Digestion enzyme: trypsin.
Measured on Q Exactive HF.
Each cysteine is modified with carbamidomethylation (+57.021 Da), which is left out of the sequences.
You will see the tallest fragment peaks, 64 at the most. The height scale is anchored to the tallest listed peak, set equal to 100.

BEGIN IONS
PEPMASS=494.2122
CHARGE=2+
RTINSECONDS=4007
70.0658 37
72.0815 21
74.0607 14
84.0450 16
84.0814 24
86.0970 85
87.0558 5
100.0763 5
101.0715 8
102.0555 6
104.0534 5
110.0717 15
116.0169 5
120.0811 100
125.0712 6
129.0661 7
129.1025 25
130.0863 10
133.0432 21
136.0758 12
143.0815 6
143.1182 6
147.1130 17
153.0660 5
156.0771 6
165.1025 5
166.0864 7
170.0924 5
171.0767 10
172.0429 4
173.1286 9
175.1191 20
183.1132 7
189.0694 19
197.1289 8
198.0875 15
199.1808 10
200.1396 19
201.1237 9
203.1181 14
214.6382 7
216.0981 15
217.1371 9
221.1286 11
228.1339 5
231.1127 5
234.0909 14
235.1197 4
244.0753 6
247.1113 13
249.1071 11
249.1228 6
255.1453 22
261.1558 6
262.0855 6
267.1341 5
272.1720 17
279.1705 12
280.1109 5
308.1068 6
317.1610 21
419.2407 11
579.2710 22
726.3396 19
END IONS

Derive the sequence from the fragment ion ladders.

The precursor ion (m/z 494.2122, charge 2+) has a neutral mass of 986.410 Da.

y series, reading in from the C-terminus, initial value water plus a proton (19.018):
y1 175.1191: +156.1013 = R
y2 272.1720: +97.0529 = P
y3 419.2407: +147.0687 = F
y4 579.2710: +160.0303 = C(+57.02)
y5 726.3396: +147.0686 = F
From: last y ion; to: whole peptide (MH+); difference: 261.08 = perhaps C(+57.02) + T, or M(+15.99) + N (order unknown)

That gives <261.08>FCFPR; these steps do not settle the rest.

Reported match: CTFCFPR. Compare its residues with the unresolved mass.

Gap 261.08 -> C(cam)T (261.078)
The peptide's calculated mass is 986.410 Da.

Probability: 0.99
Peak annotations:
- immonium P, 70.0658
- immonium T, 74.0607
- immonium F, 120.0811
- a1, 133.0432
- y1, 175.1191
- a2, 234.0909
- b2-H2O, 244.0753
- y2-NH3, 255.1453
- b2, 262.0855
- y2, 272.1720
- y3, 419.2407
- y4, 579.2710
- y5, 726.3396